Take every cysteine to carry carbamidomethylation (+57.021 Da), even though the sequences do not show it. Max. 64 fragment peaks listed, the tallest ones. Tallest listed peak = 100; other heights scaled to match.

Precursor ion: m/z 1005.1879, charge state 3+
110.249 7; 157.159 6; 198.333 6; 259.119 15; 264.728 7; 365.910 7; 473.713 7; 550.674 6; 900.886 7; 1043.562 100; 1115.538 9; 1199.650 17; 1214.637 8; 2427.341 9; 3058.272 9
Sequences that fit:
1. NISEDKSEIVVSAEELAGVPENVISGLSK (prob. 0.60)
Labelled peaks:
y10	1043.562
b10	1115.538
y12	1199.650
b11	1214.637

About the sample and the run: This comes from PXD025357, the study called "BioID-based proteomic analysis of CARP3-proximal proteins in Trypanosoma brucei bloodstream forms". The sample comes from Trypanosoma brucei. Sample conditions: material: cells; time: bloodstream form. For digestion, trypsin was used. Analysis was carried out on Q Exactive. Note that fragments of known charge are reported as if singly charged.